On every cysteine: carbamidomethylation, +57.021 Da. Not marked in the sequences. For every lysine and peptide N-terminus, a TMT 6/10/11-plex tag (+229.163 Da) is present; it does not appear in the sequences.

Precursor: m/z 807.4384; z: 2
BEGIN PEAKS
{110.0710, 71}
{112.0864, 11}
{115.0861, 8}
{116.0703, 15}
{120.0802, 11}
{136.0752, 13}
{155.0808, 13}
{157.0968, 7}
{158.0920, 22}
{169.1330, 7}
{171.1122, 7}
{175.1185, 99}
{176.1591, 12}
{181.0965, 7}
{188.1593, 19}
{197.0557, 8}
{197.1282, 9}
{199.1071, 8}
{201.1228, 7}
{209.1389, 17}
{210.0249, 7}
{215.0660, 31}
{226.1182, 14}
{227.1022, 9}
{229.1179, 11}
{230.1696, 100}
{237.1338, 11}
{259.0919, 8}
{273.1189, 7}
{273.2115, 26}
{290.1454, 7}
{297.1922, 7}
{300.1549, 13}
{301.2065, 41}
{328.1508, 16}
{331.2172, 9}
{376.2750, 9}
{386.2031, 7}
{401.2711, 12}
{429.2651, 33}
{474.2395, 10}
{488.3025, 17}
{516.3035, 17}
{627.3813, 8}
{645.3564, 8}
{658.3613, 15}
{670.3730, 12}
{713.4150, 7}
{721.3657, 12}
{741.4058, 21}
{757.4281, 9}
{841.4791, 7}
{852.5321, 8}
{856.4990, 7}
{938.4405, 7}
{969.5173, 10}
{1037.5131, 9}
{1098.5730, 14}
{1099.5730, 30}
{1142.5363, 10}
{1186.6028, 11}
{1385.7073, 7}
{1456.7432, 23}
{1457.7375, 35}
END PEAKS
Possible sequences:
- AQSPGAVEEILDR (99%)
Mods: only the fixed ones; Calculated mass: 1612.8623 Da; Precursor mass error: -0.1 ppm; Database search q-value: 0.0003; Organism: Homo sapiens; Measured neutral mass: 1612.862 Da
Identified fragments: tag ion = 230.1696; y1 = 175.1185; b1 = 301.2065; b2 = 429.2651; a1 = 273.2115; y1-NH3 = 158.0920; b6 = 741.4058; a3 = 488.3025; PGA internal = 226.1182; AVE internal = 300.1549; a2 = 401.2711; b5 = 670.3730; immonium R-NH3 = 112.0864; b8 = 969.5173; y5 = 645.3564; a6 = 713.4150; y3-NH3 = 386.2031; y2 = 290.1454; y2-NH3 = 273.1189

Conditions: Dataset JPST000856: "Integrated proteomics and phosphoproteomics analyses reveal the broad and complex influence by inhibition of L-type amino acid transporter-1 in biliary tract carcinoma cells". Sample organism: Homo sapiens. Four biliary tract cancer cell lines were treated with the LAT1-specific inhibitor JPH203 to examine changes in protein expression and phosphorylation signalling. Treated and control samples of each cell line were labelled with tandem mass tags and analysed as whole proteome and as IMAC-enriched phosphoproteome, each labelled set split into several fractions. Sample conditions: strain: KKU-213; material: biliary tract cancer cells; extract: whole proteome. Digested with trypsin. The spectra were recorded on Q Exactive.